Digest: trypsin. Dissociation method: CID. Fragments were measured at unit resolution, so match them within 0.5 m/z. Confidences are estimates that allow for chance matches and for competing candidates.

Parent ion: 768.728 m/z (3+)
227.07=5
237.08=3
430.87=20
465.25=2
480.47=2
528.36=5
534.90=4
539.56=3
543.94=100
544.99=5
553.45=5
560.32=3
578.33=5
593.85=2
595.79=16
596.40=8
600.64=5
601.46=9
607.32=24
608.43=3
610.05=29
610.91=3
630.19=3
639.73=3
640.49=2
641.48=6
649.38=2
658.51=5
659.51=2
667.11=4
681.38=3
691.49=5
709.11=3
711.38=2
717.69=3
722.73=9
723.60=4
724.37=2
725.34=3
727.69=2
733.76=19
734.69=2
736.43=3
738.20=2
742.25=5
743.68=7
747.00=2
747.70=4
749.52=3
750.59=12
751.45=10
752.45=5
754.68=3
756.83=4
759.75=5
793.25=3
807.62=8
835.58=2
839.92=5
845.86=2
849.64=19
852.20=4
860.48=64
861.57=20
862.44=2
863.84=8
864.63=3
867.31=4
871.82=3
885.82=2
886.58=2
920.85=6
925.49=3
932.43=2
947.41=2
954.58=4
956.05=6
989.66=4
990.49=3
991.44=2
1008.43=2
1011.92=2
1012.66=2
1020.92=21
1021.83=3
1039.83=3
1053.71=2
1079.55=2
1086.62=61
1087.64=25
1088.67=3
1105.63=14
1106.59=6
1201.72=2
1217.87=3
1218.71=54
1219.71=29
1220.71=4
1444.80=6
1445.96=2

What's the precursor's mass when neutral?
2303.162 Da, from (m/z − 1.00728) × 3.

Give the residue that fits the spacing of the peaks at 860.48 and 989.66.
Gap: 129.18 | Match: glutamate (E) | Residue mass: 129.04

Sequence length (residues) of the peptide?
Residues: 21.

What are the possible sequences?
TYEAIIKGDNIPEPGVPESFK (very strong, 99%)

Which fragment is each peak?
430.87 is y8^2, 465.25 is b4, 543.94 is y10^2, 553.45 is b10^2, 560.32 is b5-H2O, 578.33 is b5, 607.32 is y5, 608.43 is y5 M+1, 610.05 is b11^2, 658.51 is b12^2, 691.49 is b6, 722.73 is b13^2, 807.62 is y15^2, 849.64 is b16^2, 860.48 is y8, 861.57 is y8 M+1, 956.05 is y18^2, 989.66 is y9, 990.49 is y9 M+1, 1020.92 is y19^2, 1079.55 is b20^2, 1086.62 is y10, 1105.63 is b10, 1106.59 is b10 M+1, 1218.71 is b11, 1219.71 is b11 M+1, 1444.80 is b13, 1445.96 is b13 M+1

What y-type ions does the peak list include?
y5, y8, y9, y10, y15, y18 and y19.

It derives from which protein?
DNA-directed RNA polymerase subunit beta (rpoB, A0A1M5ZRY5, Butyrivibrio fibrisolvens), residues 1171 to 1191.

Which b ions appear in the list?
b4, b5, b6, b10, b11, b12, b13, b16 and b20.